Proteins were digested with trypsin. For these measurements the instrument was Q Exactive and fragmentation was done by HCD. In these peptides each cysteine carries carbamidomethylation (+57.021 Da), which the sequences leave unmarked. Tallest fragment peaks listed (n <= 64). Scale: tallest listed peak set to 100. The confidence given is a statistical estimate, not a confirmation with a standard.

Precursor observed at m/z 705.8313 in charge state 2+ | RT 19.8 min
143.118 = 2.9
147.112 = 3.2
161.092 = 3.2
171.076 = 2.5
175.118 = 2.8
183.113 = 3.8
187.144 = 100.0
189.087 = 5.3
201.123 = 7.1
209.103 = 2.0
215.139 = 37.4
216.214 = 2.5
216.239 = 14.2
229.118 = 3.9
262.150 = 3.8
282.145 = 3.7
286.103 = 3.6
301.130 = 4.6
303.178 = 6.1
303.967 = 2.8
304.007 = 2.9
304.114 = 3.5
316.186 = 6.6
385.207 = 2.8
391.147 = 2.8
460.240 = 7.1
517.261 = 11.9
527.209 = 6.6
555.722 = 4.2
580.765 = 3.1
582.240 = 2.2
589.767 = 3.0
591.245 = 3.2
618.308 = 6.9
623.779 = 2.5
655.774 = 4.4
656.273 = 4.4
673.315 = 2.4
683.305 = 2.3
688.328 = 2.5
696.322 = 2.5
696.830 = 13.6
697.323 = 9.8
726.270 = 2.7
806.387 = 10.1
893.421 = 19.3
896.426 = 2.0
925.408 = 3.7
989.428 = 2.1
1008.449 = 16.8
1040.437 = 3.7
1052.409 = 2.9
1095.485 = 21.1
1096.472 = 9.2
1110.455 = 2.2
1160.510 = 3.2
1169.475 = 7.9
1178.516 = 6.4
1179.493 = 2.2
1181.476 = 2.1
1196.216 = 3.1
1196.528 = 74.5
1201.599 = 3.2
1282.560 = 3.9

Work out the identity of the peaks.
147.112,y1 +K
460.240,y4 +PSE
517.261,y5 +G
618.308,y6 +T
806.387,y8 +TS
893.421,y9 +S
1008.449,y10 +D
1095.485,y11 +S
1196.528,y12 +T
215.139,b2 +TI
316.186,b3 +T
1178.516,y12-H2O
1179.493,y12-NH3
589.767,y12-H2O++
385.207,b4-H2O
187.144,a2
696.830,precursor-H2O++
697.323,precursor-NH3++
161.092,TS-CO internal
171.076,TS-H2O internal
189.087,TS internal
286.103,TSD-H2O internal
304.114,TSD internal
391.147,TSDS internal

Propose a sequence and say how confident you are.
{"TITSDSTSTGPSEK": "99%"}

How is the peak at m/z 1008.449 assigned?
What appears at m/z 1008.449 is y10, namely the last 10 residues (DSTSTGPSEK), charge 1+.

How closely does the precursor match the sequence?
The expected m/z is 705.8334, making the error -2.9 ppm.